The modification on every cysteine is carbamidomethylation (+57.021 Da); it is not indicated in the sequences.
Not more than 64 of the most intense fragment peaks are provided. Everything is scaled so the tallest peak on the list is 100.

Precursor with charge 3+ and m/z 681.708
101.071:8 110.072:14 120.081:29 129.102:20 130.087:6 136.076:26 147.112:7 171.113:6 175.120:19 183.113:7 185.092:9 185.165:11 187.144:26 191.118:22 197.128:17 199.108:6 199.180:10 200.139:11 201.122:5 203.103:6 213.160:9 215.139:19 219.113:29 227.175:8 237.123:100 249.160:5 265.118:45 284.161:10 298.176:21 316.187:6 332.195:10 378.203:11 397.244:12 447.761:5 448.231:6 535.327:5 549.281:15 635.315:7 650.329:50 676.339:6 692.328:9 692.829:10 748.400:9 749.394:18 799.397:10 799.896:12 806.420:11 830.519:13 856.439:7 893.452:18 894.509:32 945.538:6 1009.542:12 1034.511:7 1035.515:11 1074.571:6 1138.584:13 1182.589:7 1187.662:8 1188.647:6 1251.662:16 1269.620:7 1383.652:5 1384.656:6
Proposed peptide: TYIVTTILEDPYVM(ox)LKK
Posterior probability: 0.99
PTMs: oxidation on M14
Explained intensity: 39%
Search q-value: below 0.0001
Taxon: Mus musculus
Order not fixed by the main ion series: T1-Y2, V4-I7, P11-V13, M14-K16
Assignments: 129.102: y1-H2O+; 130.087: y1-NH3+; 136.076: immonium Y; 147.112: y1+; 237.123: a2+; 265.118: b2+; 298.176: TTI-H2O internal; 316.187: TTI internal; 378.203: b3+; 447.761: y7++; 535.327: y4+; 830.519: y7-CH4SO+; 894.509: y7+; 945.538: y8-CH4SO+; 1009.542: y8+; 1138.584: y9+; 1187.662: y10-CH4SO+; 1251.662: y10+

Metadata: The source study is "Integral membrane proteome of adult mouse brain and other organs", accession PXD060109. The biological source of the sample is Mus musculus. Recorded for this sample: genotype: wild type; material: forebrain; extract: integral membrane fraction (carbonate-extracted); time: adult. Peptides were produced with trypsin as the protease.